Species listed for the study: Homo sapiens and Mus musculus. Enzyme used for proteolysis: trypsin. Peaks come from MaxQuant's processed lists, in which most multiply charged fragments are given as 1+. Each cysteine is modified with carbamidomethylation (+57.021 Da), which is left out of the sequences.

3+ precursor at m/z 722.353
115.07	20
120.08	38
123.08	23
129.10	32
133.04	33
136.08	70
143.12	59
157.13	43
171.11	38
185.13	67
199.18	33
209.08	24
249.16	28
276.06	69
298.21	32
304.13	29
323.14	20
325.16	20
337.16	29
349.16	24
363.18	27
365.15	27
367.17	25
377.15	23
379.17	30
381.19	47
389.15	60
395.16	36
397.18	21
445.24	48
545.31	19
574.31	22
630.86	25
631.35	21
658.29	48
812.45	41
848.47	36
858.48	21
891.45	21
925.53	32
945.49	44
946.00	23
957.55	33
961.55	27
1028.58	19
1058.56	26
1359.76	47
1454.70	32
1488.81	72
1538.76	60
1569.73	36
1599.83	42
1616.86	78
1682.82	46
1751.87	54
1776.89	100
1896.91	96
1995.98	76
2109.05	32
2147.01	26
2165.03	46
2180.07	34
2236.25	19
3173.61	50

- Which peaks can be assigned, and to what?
  y5: 545.31
y8: 848.47
y9: 961.55
y11(2+): 574.31
y12(2+): 630.86
y13: 1359.76
y14: 1488.81
y15: 1616.86
y16: 1776.89
y17(2+): 945.49
b2: 276.06
b3: 389.15
y10-H2O: 1058.56
y15-NH3: 1599.83
a1: 133.04
p: 2165.03
F immonium: 120.08

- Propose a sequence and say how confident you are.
  CDLCQEVLADIGFVKNAGR 99%

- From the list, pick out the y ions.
  y5, y8, y9, y11, y12, y13, y14, y15, y16 and y17.

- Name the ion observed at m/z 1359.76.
  Identity of m/z 1359.76: y13 - the last 13 residues (VLADIGFVKNAGR), charge 1+.